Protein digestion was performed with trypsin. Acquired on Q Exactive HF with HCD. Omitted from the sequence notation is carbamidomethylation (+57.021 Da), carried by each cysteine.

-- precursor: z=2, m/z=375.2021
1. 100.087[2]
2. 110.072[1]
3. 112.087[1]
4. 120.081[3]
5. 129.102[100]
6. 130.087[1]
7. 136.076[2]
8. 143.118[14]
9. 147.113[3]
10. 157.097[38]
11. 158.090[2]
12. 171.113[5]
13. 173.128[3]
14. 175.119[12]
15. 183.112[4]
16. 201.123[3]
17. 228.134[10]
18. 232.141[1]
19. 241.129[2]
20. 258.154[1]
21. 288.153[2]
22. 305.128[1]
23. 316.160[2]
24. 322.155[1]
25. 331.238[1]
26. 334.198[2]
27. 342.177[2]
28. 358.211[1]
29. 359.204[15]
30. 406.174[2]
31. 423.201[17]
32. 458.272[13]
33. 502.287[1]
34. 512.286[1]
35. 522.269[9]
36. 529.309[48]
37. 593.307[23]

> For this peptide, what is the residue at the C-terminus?
R (arginine).

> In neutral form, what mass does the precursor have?
748.390 Da, obtained as 2 × (m/z − 1.00728).

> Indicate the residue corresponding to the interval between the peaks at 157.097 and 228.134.
The residue mass of alanine (A) is 71.037, which matches the gap of 71.037.

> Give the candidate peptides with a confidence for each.
1. GVAVTM(ox)R - confident, 99%

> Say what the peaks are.
112.09: Imm-R-NH3
129.10: a2
143.12: internal VA-CO
157.10: b2
158.09: y1-NH3
171.11: internal VA
173.13: internal VT-CO
175.12: y1
183.11: internal VT-H2O
201.12: internal VT
228.13: b3
258.15: y2-CH4SO
288.15: y5-H2O^2+
305.13: y2-NH3
322.16: y2
359.20: y3-CH4SO
406.17: y3-NH3
423.20: y3
458.27: y4-CH4SO
522.27: y4
529.31: y5-CH4SO
593.31: y5